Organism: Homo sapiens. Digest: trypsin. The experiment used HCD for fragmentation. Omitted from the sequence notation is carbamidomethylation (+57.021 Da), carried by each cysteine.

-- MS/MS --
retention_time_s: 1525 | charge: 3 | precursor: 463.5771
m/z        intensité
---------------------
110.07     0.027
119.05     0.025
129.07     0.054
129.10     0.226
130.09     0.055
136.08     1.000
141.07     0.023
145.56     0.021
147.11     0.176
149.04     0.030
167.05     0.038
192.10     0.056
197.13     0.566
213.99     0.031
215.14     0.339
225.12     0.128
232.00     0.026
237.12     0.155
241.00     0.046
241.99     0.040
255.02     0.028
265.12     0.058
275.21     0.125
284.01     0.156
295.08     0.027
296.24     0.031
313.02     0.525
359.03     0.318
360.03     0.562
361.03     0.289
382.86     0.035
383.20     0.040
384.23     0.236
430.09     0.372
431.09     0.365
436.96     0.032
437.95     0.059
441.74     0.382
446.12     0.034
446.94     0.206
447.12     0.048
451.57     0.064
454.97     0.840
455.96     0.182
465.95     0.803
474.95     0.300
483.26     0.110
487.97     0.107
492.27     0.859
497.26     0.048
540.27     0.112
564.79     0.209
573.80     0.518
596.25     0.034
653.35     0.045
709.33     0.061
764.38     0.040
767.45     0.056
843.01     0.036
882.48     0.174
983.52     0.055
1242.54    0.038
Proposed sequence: ELYTDNQHLKK, probability 99%
Theoretical neutral mass: 1387.7096 Da
Protein match: CDK5 regulatory subunit-associated protein 2 (CDK5RAP2, Q96SN8)
Location: 666-676
Taxon: Homo sapiens
Neutral mass: 1387.709 Da
Marked peaks: imm. Y = 136.08; y8++ = 492.27; y9++ = 573.80; y7++ = 441.74; a2 = 215.14; y6++ = 384.23; y1-H2O = 129.10; y9-H2O++ = 564.79; y1 = 147.11; y7 = 882.48; b2-H2O = 225.12; y2 = 275.21; y8-H2O++ = 483.26; y6 = 767.45; y1-NH3 = 130.09; y8 = 983.52; imm. H = 110.07